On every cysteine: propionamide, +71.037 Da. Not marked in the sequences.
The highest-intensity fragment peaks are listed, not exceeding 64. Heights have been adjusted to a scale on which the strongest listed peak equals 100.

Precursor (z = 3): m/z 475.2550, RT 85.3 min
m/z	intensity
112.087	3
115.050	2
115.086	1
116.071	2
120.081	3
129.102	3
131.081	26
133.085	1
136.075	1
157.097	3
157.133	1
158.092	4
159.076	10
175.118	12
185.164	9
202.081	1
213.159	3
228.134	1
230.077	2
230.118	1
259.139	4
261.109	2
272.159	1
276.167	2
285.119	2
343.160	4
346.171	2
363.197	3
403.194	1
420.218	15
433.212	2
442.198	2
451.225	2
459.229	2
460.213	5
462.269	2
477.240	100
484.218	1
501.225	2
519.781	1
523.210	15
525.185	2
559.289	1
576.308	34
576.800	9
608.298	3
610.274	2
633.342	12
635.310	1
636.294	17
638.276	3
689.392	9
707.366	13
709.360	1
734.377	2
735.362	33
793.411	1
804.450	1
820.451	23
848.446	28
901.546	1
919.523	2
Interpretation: SAINDIVLVGGSTR, carrying a sodium ion in place of a proton (+21.982 Da) at an undetermined site, probable, 90%
Protein: Heat shock 70 kDa protein cognate 4 (A0A8R2A6W2)
Residues: 330-343
Species: Acyrthosiphon pisum
Neutral mass: 1422.743 Da
Interpreted peaks:
  112.087 immonium R-NH3
  115.050 GG internal
  129.102 VG-CO internal
  131.081 a2
  157.097 VG internal
  158.092 y1-NH3
  159.076 b2
  175.118 y1
  185.164 IV-CO internal
  202.081 GGS internal
  213.159 IV internal
  228.134 IN internal
  230.118 y5-H2O²⁺
  259.139 y2-NH3
  272.159 b3
  276.167 y2
  346.171 y3-NH3
  363.197 y3
  403.194 y4-NH3
  420.218 y4
  459.229 y5-H2O
  460.213 y5-NH3
  477.240 y5
  519.781 y10²⁺
  523.210 b5
  576.308 y6
  576.800 y11²⁺
  608.298 a6
  633.342 y12²⁺
  636.294 b6
  689.392 y7
  707.366 a7
  735.362 b7
  820.451 a8
  848.446 b8
  901.546 y9

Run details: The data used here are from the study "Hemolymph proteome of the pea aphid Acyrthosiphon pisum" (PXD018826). Taxonomy: Acyrthosiphon pisum. Hemolymph from 150 adults pooled, centrifuged; supernatant separated by 2D electrophoresis, silver stained; spots excised, reduced, alkylated, trypsin digested; nanoLC C18 (PepMap) Q Exactive, Top10 HCD data-dependent acquisition. Experimental condition: strain: LL01; material: hemolymph; extract: hemolymph supernatant, 2D gel spot, trypsin digest; fraction: 2D gel spot 7. Proteins were digested with trypsin. Acquisition instrument: Q Exactive.